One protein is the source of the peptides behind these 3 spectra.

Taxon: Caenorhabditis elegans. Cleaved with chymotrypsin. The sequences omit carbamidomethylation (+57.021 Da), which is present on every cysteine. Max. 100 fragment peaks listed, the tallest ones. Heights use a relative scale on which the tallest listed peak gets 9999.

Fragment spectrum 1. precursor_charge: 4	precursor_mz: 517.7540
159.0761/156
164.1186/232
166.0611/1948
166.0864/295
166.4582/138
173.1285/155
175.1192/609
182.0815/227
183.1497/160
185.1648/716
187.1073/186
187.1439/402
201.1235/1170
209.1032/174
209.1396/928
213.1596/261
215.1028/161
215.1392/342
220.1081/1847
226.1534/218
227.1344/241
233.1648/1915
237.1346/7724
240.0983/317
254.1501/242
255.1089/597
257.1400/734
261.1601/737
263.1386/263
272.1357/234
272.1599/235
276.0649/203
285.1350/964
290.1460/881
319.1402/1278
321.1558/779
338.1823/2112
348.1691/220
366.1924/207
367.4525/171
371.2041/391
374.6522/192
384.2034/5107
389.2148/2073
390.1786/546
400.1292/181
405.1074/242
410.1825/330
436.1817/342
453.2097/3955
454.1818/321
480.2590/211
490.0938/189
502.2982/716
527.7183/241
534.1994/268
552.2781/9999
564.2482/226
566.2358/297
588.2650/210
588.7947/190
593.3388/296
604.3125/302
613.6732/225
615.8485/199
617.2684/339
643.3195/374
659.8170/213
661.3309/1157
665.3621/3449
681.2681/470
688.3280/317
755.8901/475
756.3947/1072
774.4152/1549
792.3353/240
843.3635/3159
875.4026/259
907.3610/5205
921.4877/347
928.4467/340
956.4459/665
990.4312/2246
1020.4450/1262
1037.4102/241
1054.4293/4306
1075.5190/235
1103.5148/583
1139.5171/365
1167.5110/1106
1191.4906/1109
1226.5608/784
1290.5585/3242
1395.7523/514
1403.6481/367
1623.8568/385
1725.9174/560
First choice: VHFPEFRM[Oxidation]DDILVDRY
Certainty: 99%
Annotation: 182.0815 is y_1 +Y, 338.1823 is y_2 +R, 453.2097 is y_3 +D, 552.2781 is y_4 +V, 665.3621 is y_5 +L, 237.1346 is b_2 +VH, 384.2034 is b_3 +F, 588.2650 is b_9(2+), 1290.5585 is b_10 +D, 1403.6481 is b_11 +I, 321.1558 is y_2-17, 436.1817 is y_3-17, 366.1924 is b_3-18, 1226.5608 is b_10-64, 209.1396 is a_2, 185.1648 is int(LV-28), 187.1073 is int(VD-28), 213.1596 is int(LV), 215.1028 is int(VD), 257.1400 is int(HF-28), 272.1357 is int(DR), 285.1350 is int(HF), 371.2041 is int(VDR), 534.1994 is int(RM[Oxidation]DD), 566.2358 is int(FRM[Oxidation]D), 792.3353 is int(PEFRM[Oxidation]D)

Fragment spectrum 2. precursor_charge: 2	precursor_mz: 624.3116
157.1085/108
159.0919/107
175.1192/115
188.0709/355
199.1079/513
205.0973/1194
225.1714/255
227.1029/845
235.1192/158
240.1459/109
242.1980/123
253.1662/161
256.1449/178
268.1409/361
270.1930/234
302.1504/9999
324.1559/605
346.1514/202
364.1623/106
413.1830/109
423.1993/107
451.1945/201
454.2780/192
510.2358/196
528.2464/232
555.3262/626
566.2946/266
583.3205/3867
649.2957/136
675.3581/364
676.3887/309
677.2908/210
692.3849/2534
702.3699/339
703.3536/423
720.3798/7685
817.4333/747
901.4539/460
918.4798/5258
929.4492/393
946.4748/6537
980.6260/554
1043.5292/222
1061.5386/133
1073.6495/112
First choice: RLPSEHPEPW
Certainty: 99%
Annotation: 205.0973 is y_1 +W, 302.1504 is y_2 +P, 528.2464 is y_4 +PE, 270.1930 is b_2 +RL, 454.2780 is b_4 +PS, 583.3205 is b_5 +E, 720.3798 is b_6 +H, 817.4333 is b_7 +P, 946.4748 is b_8 +E, 1043.5292 is b_9 +P, 413.1830 is y_3-18, 510.2358 is y_4-18, 253.1662 is b_2-17, 566.2946 is b_5-17, 702.3699 is b_6-18, 703.3536 is b_6-17, 929.4492 is b_8-17, 242.1980 is a_2, 555.3262 is a_5, 692.3849 is a_6, 918.4798 is a_8, 199.1079 is int(PE-28), 227.1029 is int(PE), 235.1192 is int(HP), 324.1559 is int(PEP), 346.1514 is int(EHP-18), 364.1623 is int(EHP), 451.1945 is int(PSEH), 677.2908 is int(PSEHPE), 159.0919 is imm. W

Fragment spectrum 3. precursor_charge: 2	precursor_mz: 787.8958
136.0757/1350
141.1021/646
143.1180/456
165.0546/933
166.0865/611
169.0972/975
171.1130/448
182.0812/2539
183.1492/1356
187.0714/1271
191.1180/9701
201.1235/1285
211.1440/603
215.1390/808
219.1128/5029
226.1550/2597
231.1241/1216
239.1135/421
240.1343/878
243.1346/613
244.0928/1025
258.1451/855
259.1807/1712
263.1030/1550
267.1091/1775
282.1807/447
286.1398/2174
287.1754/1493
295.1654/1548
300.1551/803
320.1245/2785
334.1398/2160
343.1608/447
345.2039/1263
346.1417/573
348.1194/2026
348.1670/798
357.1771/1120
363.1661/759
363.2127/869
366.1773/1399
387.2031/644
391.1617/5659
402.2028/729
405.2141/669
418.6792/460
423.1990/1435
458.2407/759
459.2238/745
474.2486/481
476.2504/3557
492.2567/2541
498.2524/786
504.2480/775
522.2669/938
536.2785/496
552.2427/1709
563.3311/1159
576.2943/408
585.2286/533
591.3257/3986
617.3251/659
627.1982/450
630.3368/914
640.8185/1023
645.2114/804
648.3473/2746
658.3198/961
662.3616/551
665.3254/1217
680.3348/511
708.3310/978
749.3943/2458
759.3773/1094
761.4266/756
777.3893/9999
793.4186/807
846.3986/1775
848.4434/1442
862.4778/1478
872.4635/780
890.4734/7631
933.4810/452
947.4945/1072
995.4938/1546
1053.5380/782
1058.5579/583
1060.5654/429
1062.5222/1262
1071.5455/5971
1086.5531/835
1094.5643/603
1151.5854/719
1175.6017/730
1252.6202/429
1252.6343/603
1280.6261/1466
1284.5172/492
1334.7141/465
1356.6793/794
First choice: AFDGIPKHEVGELY
Certainty: 99%
Annotation: 182.0812 is y_1 +Y, 295.1654 is y_2 +L, 846.3986 is y_7, 1071.5455 is y_9 +PK, 536.2785 is y_9(2+), 1356.6793 is y_12 +DGI, 219.1128 is b_2 +AF, 334.1398 is b_3 +D, 391.1617 is b_4 +G, 504.2480 is b_5 +I, 995.4938 is b_9, 498.2524 is b_9(2+), 1094.5643 is b_10 +V, 1151.5854 is b_11 +G, 576.2943 is b_11(2+), 1280.6261 is b_12 +E, 640.8185 is b_12(2+), 1053.5380 is y_9-18, 848.4434 is b_8-18, 191.1180 is a_2, 363.1661 is a_4, 476.2504 is a_5, 1252.6343 is a_12, 286.1398 is int(DGI), 300.1551 is int(GEL), 320.1245 is int(FDG), 348.1670 is int(HEV-18), 363.2127 is int(PKH), 366.1773 is int(HEV), 423.1990 is int(HEVG), 492.2567 is int(PKHE), 591.3257 is int(PKHEV), 648.3473 is int(PKHEVG), 136.0757 is imm. Y

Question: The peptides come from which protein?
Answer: NADH dehydrogenase [ubiquinone] 1 alpha subcomplex subunit 10, mitochondrial (nuo-4, Q21233).

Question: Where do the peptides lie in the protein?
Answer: RLPSEHPEPW (38-47), VHFPEFRMDDILVDRY (99-114), AFDGIPKHEVGELY (337-350).

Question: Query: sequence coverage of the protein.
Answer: The protein has 436 residues and they cover 40 of them (9%).